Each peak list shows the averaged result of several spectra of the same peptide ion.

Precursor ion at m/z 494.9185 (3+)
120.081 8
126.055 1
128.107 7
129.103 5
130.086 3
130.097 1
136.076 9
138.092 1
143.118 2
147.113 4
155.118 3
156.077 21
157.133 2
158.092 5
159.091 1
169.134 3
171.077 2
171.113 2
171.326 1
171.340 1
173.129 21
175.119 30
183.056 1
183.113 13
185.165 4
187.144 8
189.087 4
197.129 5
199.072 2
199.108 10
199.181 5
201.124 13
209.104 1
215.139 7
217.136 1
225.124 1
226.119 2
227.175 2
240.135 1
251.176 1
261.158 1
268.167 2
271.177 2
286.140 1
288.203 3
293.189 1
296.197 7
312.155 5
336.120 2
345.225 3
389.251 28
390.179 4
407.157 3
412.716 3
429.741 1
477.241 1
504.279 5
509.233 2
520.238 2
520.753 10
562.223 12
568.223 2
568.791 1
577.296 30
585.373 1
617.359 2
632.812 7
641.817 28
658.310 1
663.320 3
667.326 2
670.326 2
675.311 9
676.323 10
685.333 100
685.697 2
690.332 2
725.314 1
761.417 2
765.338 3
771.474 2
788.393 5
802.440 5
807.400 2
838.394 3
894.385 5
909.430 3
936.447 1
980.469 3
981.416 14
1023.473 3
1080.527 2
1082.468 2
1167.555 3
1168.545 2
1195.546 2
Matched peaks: y1 = 175.12; y2 = 288.20; y3 = 389.25; y4 = 504.28; y5 = 617.36; y7 = 802.44; y8^2 = 477.24; y9^2 = 520.75; y10^2 = 577.30; y11^2 = 641.82; y12^2 = 685.33; b2 = 201.12; b11 = 1195.55; y1-NH3 = 158.09; y2-NH3 = 271.18; y8-NH3 = 936.45; y9-NH3 = 1023.47; y11-H2O^2 = 632.81; y12-H2O^2 = 676.32; b2-H2O = 183.11; b3-H2O = 312.16; a2 = 173.13; a11 = 1167.56; TL-CO internal = 187.14; TL-H2O internal = 197.13; TL internal = 215.14; a11 13C = 1168.55
Putative peptide: ISELSEGQIDTLR plus a sodium ion in place of a proton (+21.982 Da), site not determined
Match confidence: 0.99
Protein: Small ribosomal subunit protein uS13 (rpsM, P0A7S9) | Location: 45-57

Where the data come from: organism=Escherichia coli. Ion dissociation was performed by HCD.